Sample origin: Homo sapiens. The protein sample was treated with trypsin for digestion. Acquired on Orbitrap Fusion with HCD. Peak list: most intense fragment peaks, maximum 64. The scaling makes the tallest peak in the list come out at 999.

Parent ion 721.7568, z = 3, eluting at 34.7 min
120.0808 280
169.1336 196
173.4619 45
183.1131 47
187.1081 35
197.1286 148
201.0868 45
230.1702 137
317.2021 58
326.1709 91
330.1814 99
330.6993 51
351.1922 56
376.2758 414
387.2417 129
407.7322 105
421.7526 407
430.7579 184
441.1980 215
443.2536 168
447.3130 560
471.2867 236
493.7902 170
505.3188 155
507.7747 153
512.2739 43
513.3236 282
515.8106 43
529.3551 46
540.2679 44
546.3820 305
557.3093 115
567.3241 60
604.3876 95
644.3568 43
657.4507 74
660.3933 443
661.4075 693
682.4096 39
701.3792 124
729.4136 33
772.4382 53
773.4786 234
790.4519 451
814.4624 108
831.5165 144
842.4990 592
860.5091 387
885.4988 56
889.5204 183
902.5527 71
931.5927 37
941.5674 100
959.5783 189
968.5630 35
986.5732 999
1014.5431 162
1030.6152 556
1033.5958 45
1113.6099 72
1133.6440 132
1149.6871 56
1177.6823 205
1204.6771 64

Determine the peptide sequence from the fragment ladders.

Precursor m/z 721.7568, charge 3+, neutral mass 2162.249 Da.

y-ion ladder, read starting at the C-terminus, from H2O plus a proton (19.018):
y1 376.2758: +357.2580 = K(+229.16)
y2 447.3130: +71.0372 = A
y3 546.3820: +99.0690 = V
y4 661.4075: +115.0255 = D
y5 790.4519: +129.0444 = E
y6 889.5204: +99.0685 = V
y7 986.5732: +97.0528 = P
y8 1133.6440: +147.0708 = F
y9 1204.6771: +71.0331 = A
Interval from the last y ion to the full peptide (MH+): 958.58 = an unread stretch

We read the b series from the N-terminus, starting from a proton (1.007):
b1 317.2021: +316.1948 = S with the terminal +229.16
b3 513.3236: +196.1215 = a gap (could be P + V, in either order)
b4 660.3933: +147.0697 = F
b5 773.4786: +113.0853 = L/I
b6 860.5091: +87.0305 = S
b7 959.5783: +99.0692 = V
b8 1030.6152: +71.0369 = A
b9 1177.6823: +147.0671 = F

Result: [TMT6plex]-S<gap 196.1215>FLSVAFPVEDVAK[TMT6plex], incomplete where a mass is shown. I and L are not distinguished.

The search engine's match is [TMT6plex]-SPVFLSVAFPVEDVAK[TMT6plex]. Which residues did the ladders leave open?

PV weighs 196.121, for the gap of 196.1215.
The whole peptide comes to 2162.239 Da, against 2162.249 measured.

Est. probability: 99%
Fragment assignments:
986.5732  y7
661.4075  y4
842.4990  b6-H2O
447.3130  y2
1030.6152  b8
790.4519  y5
660.3933  b4
376.2758  y1
860.5091  b6
546.3820  y3
513.3236  b3
120.0808  imm F
773.4786  b5
441.1980  internal PVED
1177.6823  b9
169.1336  internal PV-CO
959.5783  b7
889.5204  y6
493.7902  y7++
197.1286  internal PV
230.1702  intact tag
1133.6440  y8
941.5674  b7-H2O
326.1709  internal PVE
1204.6771  y9
567.3241  y8++
317.2021  b1
1149.6871  a9
772.4382  y5-H2O
529.3551  y3-NH3
540.2679  internal PVEDV
968.5630  y7-H2O
187.1081  internal SV